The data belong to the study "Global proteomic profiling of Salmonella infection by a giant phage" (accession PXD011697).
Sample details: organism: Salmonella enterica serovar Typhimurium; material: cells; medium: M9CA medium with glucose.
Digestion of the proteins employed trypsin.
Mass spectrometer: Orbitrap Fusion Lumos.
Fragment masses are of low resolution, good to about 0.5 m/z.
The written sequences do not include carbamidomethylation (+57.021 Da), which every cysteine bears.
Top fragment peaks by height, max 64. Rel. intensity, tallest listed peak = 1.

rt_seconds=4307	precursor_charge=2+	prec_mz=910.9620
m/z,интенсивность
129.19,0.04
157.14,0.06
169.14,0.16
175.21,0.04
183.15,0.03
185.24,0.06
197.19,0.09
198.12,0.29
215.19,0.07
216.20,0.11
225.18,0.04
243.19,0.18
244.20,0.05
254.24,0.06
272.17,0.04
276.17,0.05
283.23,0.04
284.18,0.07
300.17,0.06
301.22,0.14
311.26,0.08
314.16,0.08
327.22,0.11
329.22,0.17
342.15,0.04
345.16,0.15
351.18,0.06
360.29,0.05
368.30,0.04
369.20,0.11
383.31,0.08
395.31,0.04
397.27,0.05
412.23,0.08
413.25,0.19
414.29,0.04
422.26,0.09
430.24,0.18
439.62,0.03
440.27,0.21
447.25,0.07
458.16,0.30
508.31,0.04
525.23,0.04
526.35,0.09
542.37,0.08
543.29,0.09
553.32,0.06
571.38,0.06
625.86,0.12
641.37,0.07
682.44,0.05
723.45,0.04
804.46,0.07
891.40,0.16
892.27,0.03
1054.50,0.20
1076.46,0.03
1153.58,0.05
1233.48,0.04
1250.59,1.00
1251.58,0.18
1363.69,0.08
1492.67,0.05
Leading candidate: GSAIELPVYSYVEHTR (prob. 99%)
Modified residues: none
Theoretical neutral mass: 1819.9105 Da
Matched intensity: 66%
Precursor neutral mass: 1819.909 Da
Order not fixed by the main ion series: G1-A3
Fragment assignments: 157.14 (y1-H2O), 175.21 (y1), 198.12 (b3-H2O), 216.20 (b3), 276.17 (y2), 301.22 (a4), 311.26 (b4-H2O), 329.22 (b4), 395.31 (y3-H2O), 413.25 (y3), 414.29 (y3 isotope), 430.24 (a5), 440.27 (b5-H2O), 458.16 (b5), 525.23 (y4-NH3), 542.37 (y4), 543.29 (a6), 553.32 (b6-H2O), 571.38 (b6), 625.86 (y10++), 641.37 (y5), 682.44 (y11++), 804.46 (y6), 891.40 (y7), 892.27 (y7 isotope), 1054.50 (y8), 1153.58 (y9), 1250.59 (y10), 1251.58 (y10 isotope), 1363.69 (y11), 1492.67 (y12)